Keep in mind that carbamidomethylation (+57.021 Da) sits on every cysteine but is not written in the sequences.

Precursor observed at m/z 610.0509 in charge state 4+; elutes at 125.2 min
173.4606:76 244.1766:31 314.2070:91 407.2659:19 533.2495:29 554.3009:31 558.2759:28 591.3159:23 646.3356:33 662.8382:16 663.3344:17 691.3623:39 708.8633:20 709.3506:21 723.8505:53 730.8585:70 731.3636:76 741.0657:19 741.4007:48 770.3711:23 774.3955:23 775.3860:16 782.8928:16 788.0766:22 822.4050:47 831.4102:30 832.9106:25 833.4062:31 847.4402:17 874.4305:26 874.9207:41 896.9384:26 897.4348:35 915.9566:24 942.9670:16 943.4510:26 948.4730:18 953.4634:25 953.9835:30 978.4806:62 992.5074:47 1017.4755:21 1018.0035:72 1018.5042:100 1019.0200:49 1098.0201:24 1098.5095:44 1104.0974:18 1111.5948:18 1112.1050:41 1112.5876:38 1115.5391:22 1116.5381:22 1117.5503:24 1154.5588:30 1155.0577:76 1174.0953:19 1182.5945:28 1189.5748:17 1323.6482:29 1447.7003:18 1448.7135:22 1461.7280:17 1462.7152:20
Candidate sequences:
  LLYM[+15.9949]HMLGYPAHFGQLECLK 0.99
PTMs: oxidation on M4 | Calculated monoisotopic mass: 2436.1793 Da | Precursor error: -1.9 ppm | Cleavages seen: 14 of 19 | Species: Mus musculus
Labelled peaks: 847.4402: y7 | 1462.7152: y12 | 244.1766: z2 +LK | 533.2495: z4 +EC | 646.3356: z5 +L | 774.3955: z6 +Q | 831.4102: z7 +G | 978.4806: z8 +F | 1115.5391: z9 +H | 558.2759: z9(2+) | 723.8505: z12(2+) +YPA | 874.4305: z15(2+) +MLG | 942.9670: z16(2+) +H | 407.2659: c3 +LLY | 554.3009: c4 +M[+15.9949] | 691.3623: c5 +H | 822.4050: c6 +M | 992.5074: c8 +LG | 1323.6482: c11 +YPA | 730.8585: c12(2+) +H | 832.9106: c14(2+) +FG | 896.9384: c15(2+) +Q | 953.4634: c16(2+) +L | 1018.0035: c17(2+) +E | 1098.0201: c18(2+) +C | 1154.5588: c19(2+) +L | 1447.7003: z12+H | 731.3636: c12(2+)+i | 833.4062: c14(2+)+i | 897.4348: c15(2+)+i | 1018.5042: c17(2+)+i | 1116.5381: z9+i | 1117.5503: z9+2i | 1155.0577: c19(2+)+i | 1448.7135: z12+H+i

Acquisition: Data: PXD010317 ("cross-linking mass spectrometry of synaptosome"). Sample from Mus musculus. Synaptosomes/microsomes isolated by sucrose-gradient centrifugation, cross-linked with 1 mM DSSO, reduced, alkylated, Lys-C/trypsin digested, SCX fractionated; C18 reversed-phase LC on Orbitrap with CID-MS2-MS3-ETD-MS2 acquisition. Conditions of this sample: run type: fraction series; strain: C57BL/6; material: hippocampus; extract: synaptosome fraction; treatment: DSSO cross-linking; fraction: SCX fraction 19. For digestion, trypsin was used. The fragmentation method was ETD, and the measurements were made on LTQ Orbitrap Elite.